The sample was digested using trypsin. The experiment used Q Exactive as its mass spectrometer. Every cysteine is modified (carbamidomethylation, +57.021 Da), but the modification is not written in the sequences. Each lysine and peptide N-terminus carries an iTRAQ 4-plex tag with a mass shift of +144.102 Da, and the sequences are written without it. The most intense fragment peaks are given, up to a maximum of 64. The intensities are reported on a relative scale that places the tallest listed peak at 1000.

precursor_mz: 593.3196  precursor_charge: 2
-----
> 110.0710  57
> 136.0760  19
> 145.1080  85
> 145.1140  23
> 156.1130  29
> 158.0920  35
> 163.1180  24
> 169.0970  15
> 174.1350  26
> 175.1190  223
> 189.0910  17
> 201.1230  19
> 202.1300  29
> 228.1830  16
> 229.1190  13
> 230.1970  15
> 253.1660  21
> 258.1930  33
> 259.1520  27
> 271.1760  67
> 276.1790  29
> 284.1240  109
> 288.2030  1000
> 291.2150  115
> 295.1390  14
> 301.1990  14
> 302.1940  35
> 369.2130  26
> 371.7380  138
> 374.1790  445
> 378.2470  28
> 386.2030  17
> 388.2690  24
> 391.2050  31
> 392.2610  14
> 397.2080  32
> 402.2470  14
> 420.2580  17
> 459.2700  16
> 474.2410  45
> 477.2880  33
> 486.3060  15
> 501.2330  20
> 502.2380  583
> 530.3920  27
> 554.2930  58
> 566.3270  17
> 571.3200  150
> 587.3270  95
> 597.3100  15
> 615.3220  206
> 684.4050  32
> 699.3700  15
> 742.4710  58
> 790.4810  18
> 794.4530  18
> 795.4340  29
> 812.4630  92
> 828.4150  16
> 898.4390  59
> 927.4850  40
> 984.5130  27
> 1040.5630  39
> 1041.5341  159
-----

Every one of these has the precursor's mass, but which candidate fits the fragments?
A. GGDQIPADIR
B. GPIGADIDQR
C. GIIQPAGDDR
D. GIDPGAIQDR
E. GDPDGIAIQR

Best fit: A

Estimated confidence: confident
Peak identities: tag ion (145.1080), y1-17 (158.0920), int(PA) (169.0970), a1 (174.1350), y1 (175.1190), int(DI-28) (201.1230), b1 (202.1300), int(DI) (229.1190), b2 (259.1520), y2-17 (271.1760), int(PAD) (284.1240), y2 (288.2030), b3 (374.1790), y3-17 (386.2030), int(IPAD) (397.2080), a4 (474.2410), b4 (502.2380), y5-17 (554.2930), y5 (571.3200), a5 (587.3270), b5-18 (597.3100), b5 (615.3220), y6 (684.4050), y7-18 (794.4530), y7-17 (795.4340), y7 (812.4630), b8 (898.4390), y8 (927.4850), y9 (984.5130)